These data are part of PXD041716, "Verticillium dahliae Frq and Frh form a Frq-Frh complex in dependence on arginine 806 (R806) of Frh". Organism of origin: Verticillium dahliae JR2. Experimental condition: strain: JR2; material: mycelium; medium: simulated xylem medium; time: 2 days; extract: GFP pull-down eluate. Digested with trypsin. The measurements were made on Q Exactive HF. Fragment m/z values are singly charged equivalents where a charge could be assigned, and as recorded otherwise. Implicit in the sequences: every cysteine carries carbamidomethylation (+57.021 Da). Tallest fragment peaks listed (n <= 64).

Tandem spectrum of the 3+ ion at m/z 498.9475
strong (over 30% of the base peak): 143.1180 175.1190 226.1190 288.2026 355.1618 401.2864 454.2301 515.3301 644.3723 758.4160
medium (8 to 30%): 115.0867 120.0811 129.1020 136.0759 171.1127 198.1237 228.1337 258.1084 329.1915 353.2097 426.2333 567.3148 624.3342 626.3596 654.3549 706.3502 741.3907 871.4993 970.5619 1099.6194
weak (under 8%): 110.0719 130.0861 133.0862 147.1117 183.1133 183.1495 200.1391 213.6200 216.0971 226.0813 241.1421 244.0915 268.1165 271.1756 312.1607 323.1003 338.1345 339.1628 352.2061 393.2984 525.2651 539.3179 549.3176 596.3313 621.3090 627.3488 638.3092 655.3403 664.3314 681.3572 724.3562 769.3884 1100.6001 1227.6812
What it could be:
- GLPQEVLNENLLR (high, 99%)
Mods: none
Formula: C65H111N19O21
Calculated monoisotopic mass: 1493.8202 Da
Cleavages seen: 10 of 12
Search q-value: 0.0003
Taxon: Bos taurus
Peptide ends: one end was not made by the enzyme
Order taken from the database: G1-L2, P3-Q4
Annotated peaks: 175.1190 is y1, 288.2026 is y2, 401.2864 is y3, 515.3301 is y4, 644.3723 is y5, 758.4160 is y6, 871.4993 is y7, 970.5619 is y8, 1099.6194 is y9, 171.1127 is b2, 525.2651 is b5, 624.3342 is b6, 271.1756 is y2-NH3, 626.3596 is y5-H2O, 627.3488 is y5-NH3, 741.3907 is y6-NH3, 654.3549 is y11-NH3++, 143.1180 is a2, 198.1237 is internal PQ-CO, 200.1391 is internal LN-CO, 216.0971 is internal NE-CO, 226.0813 is internal NE-H2O, 226.1190 is internal PQ, 228.1337 is internal LN, 244.0915 is internal NE, 258.1084 is internal QE, 355.1618 is internal PQE, 454.2301 is internal PQEV, 567.3148 is internal PQEVL, 681.3572 is internal PQEVLN